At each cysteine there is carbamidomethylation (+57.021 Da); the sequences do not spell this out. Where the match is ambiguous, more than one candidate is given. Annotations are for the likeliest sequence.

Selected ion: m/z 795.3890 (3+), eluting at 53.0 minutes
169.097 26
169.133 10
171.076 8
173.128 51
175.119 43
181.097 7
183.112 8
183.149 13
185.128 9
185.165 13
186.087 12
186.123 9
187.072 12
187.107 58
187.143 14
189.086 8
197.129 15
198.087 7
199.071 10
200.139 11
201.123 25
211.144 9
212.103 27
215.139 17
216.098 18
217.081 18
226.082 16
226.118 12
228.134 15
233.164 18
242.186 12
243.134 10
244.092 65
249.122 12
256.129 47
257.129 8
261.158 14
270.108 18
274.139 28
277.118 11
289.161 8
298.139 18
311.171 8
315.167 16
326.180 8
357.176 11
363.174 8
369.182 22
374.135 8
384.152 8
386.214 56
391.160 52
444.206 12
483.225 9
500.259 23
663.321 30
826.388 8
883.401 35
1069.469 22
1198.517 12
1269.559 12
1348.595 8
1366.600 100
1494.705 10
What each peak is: 169.097 [b2-18], 173.128 [int. SI-28], 175.119 [y1], 183.112 [int. SI-18], 187.072 [int. EG], 187.107 [b2], 200.139 [int. IN-28], 201.123 [int. SI], 212.103 [int. NP], 216.098 [int. NE-28], 226.082 [int. NE-18], 228.134 [int. IN], 233.164 [int. FL-28], 242.186 [int. LK], 244.092 [int. NE], 249.122 [int. EF-28], 256.129 [b3-18], 261.158 [int. FL], 274.139 [b3], 277.118 [int. EF], 289.161 [y3], 298.139 [int. PAE], 315.167 [int. SIN], 357.176 [int. INE], 384.152 [int. GYY], 386.214 [y4], 391.160 [int. NEF], 444.206 [int. SINE], 483.225 [y5-17], 500.259 [y5], 663.321 [y6], 826.388 [y7], 883.401 [y8], 1069.469 [y10], 1198.517 [y11], 1269.559 [y12], 1348.595 [y13-18], 1366.600 [y13], 1494.705 [y14]
Possible identities:
#1 SVSINEFLKPAEGEGYYNPGGR 0.99
PTMs: none
Elemental formula: C106H158N28O35
Theoretical neutral mass: 2383.1444 Da
Bonds covered: 14 of 21
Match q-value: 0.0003
Precursor neutral mass: 2383.145 Da
Order not shown by the fragments: S1-V2, I4-L8, G13-E14

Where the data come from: Enzymatic digestion was performed using trypsin. MS2 fragmentation method: HCD.